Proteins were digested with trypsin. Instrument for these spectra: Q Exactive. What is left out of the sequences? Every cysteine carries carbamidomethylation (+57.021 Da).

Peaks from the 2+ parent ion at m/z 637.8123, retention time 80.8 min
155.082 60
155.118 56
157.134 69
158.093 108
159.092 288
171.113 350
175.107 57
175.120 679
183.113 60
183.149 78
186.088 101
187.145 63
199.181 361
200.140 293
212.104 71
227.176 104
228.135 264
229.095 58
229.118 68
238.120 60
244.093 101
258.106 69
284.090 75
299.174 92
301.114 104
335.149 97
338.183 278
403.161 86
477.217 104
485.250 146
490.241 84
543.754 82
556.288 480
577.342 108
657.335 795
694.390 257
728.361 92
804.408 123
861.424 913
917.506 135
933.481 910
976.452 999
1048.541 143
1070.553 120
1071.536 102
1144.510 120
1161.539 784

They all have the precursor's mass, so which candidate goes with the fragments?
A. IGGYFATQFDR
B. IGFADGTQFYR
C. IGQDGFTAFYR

Answer: C
Looking at matched b and y ions, we get 4 for A, 5 for B and 11 for C.

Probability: 99%
Interpreted peaks:
y1-NH3: 158.093
b2: 171.113
y1: 175.120
GQ internal: 186.088
QD internal: 244.093
b3: 299.174
GQD internal: 301.114
y2: 338.183
y3: 485.250
y9-H2O 2+: 543.754
y4: 556.288
y5: 657.335
y6: 804.408
y7: 861.424
y8: 976.452
y10-NH3: 1144.510
y10: 1161.539